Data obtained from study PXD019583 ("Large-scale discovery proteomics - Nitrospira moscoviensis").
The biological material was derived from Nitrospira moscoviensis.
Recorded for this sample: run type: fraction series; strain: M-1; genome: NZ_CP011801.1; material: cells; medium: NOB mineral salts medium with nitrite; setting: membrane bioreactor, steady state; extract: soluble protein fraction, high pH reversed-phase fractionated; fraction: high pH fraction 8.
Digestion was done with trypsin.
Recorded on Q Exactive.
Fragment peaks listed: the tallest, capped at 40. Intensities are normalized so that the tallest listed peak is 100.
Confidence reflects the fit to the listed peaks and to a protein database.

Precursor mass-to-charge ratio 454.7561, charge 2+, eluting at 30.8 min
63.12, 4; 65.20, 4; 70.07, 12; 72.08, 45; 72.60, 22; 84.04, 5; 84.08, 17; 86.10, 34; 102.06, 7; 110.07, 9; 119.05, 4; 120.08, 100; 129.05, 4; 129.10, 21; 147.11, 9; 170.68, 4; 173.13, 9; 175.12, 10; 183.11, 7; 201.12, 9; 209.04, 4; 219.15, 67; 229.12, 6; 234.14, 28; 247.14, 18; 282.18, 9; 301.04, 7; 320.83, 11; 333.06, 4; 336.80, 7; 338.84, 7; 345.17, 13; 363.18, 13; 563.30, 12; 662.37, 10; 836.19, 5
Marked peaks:
  72.08 imm(V)
  84.04 imm(E-H2O)
  84.08 imm(K-NH3)
  102.06 imm(E)
  120.08 imm(F)
  129.10 y1-H2O
  147.11 y1
  173.13 internal VT-CO
  183.11 internal VT-H2O
  201.12 internal VT
  219.15 a2
  229.12 internal VE
  234.14 y2
  247.14 b2
  345.17 y3-H2O
  363.18 y3
  563.30 y5
  662.37 y6
Leading candidate: FVVTVESK - 99%
PTMs: none
Theoretical neutral mass: 907.5015 Da
Precursor mass error: -4.2 ppm
Intensity explained: 71%
Bond coverage: 5 of 7
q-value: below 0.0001
Protein: Putative Helicase (NITMOv2_3343, A0A0K2GFK9)
Protein positions: 366-373
Stretches of unproven order: F1-V2, T4-V5